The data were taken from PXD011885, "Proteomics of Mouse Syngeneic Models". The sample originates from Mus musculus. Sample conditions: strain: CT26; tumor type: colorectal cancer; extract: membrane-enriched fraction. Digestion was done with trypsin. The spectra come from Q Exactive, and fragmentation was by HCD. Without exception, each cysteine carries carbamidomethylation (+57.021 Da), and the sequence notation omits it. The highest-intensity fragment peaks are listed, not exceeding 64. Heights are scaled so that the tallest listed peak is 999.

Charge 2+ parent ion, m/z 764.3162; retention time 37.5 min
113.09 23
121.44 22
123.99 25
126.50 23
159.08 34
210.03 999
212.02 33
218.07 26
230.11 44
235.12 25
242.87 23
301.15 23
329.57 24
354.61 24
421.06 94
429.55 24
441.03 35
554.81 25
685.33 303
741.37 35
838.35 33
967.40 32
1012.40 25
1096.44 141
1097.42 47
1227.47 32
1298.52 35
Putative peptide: SAAAMEEDSEASSSR
Conf.: 0.90
Elemental formula: C57H94N18O29S | Share of listed intensity explained: 17% | Bond coverage: 6 of 14 | From protein: Ubiquitin-protein ligase E3A (Ube3a, O08759) | Location: 194-208 | Peptide ends: one end was not made by the enzyme
Fragment matches: y8 at 838.35 | y9 at 967.40 | y10 at 1096.44 | y11 at 1227.47 | y12 at 1298.52 | b2 at 159.08 | b3 at 230.11 | b4 at 301.15